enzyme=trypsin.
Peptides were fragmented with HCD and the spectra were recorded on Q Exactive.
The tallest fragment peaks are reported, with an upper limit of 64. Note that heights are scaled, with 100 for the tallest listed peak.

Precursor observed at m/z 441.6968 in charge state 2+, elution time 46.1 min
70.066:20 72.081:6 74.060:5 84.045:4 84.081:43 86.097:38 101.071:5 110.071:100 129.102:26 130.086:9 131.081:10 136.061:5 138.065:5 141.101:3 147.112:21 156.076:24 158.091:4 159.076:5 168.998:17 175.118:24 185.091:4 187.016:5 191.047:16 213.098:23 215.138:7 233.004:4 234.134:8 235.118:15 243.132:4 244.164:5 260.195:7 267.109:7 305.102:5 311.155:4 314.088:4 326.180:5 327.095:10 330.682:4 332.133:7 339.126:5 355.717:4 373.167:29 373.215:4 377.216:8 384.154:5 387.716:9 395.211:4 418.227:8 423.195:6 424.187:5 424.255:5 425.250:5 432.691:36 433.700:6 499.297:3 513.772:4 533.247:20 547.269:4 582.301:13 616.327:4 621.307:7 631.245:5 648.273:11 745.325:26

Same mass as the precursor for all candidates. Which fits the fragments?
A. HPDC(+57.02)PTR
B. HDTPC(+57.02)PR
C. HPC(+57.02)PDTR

A - HPDC(+57.02)PTR. Per candidate, the matched b and y ions number 7 for A, 3 for B and 5 for C.

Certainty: confident
Fragment ions: [(110.071, "immonium H"), (432.691, "p-H2O++"), (373.167, "y6++"), (745.325, "y6"), (175.118, "y1"), (533.247, "y4"), (70.066, "immonium P"), (235.118, "b2"), (648.273, "y5"), (332.133, "b3-H2O"), (74.060, "immonium T"), (631.245, "y5-NH3"), (158.091, "y1-NH3"), (373.215, "y3")]